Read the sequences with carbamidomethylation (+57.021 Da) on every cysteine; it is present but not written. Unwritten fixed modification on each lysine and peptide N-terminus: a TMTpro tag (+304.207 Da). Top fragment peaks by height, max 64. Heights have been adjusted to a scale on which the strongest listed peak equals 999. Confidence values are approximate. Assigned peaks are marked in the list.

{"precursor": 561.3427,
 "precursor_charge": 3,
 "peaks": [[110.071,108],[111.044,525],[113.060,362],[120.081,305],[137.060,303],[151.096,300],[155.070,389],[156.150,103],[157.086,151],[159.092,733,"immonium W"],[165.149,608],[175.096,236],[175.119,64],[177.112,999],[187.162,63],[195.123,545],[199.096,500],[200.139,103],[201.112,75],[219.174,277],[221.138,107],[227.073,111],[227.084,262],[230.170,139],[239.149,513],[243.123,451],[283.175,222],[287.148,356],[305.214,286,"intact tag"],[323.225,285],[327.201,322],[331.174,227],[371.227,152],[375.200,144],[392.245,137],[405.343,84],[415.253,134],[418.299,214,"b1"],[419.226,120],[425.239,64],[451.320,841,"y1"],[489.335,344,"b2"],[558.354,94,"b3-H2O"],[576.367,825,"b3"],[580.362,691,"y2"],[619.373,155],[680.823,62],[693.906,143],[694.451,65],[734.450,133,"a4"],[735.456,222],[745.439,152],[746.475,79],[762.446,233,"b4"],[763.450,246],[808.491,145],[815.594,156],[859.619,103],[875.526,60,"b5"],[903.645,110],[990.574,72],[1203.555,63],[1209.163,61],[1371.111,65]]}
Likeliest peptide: LASWLNLEK, near certain
Elemental formula: C66[13C]14H130N14[15N]4O20; Calculated monoisotopic mass: 1681.0060 Da; Mass error: +0.2 ppm; Matched intensity: 27%; Cleavages seen: 7 of 8; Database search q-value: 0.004

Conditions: Peptides were produced with trypsin as the protease. Which instrument? Orbitrap Exploris 480. Processing: isotope clusters collapsed and converted to charge 1; other peaks left as measured.